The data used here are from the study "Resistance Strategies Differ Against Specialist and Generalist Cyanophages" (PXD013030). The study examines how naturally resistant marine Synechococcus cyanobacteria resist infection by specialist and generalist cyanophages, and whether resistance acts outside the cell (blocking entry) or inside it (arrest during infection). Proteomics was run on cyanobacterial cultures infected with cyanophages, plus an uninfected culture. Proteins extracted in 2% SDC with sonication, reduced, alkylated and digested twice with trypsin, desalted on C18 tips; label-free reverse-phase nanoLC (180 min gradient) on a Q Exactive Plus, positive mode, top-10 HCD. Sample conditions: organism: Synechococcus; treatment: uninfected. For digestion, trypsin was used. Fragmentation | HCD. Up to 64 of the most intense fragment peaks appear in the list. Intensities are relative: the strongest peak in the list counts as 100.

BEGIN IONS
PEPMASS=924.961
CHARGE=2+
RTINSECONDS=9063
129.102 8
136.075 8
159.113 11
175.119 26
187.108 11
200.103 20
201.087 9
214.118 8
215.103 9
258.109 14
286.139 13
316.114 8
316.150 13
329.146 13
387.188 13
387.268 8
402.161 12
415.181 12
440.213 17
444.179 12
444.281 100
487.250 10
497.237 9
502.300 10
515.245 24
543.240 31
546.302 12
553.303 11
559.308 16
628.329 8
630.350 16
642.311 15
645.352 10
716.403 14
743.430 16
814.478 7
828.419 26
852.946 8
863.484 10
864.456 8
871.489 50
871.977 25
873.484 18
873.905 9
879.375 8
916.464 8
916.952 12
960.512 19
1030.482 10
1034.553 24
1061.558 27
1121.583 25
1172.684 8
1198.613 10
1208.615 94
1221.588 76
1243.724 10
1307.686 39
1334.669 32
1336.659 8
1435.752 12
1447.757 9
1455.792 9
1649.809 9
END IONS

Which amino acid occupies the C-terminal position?
Arginine, i.e. R.

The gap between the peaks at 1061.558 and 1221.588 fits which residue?
It works out to 160.030, which fits cysteine (C) with carbamidomethylation (residue mass 160.031).

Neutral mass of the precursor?
With 1.00728 as the proton mass, (m/z − 1.00728) × 2 = 1847.907 Da.

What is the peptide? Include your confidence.
AQSDLIC(cam)TSSNAVDLVR
Conf.: firm, 99%

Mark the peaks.
y1 (175.119), y3 (387.268), y4 (502.300), y8 (873.484), y9 (960.512), y10 (1061.558), y11 (1221.588), y12 (1334.669), y13 (1447.757), y15 (1649.809), b2 (200.103), b4 (402.161), b5 (515.245), b6 (628.329), b5-H2O (497.237), a5 (487.250), internal AVD (286.139), internal SDL (316.150)